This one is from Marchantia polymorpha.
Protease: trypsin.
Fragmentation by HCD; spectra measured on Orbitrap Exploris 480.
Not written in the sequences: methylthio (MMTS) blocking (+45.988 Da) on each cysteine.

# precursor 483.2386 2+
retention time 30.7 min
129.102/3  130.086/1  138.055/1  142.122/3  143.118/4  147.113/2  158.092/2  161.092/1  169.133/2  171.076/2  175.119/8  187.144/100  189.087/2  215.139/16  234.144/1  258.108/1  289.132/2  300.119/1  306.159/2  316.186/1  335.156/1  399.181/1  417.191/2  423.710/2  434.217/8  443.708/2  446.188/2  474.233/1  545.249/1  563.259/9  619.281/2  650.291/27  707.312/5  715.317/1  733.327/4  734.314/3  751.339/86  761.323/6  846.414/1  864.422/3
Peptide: TLTSEQMR
Match probability: 0.99
Next best: none
Molecular formula: C38H68N12O15S
Error: -2.2 ppm
Backbone bonds with an ion: 7 of 7
From protein: Uncharacterized protein (Mp_1g11000, A0AAF6ANV0)
Measured neutral mass: 964.463 Da
Matched peaks:
187.14,a2
751.34,y6
650.29,y5
215.14,b2
563.26,y4
434.22,y3
175.12,y1
733.33,y6-H2O
864.42,y7
734.31,y6-NH3
289.13,y2-NH3
306.16,y2
446.19,int(TSEQ)
158.09,y1-NH3
423.71,y7-H2O²⁺
417.19,y3-NH3
171.08,int(TS-H2O)
189.09,int(TS)
846.41,y7-H2O
161.09,int(TS-CO)
316.19,b3
258.11,int(EQ)
474.23,precursor-H2O²⁺
545.25,y4-H2O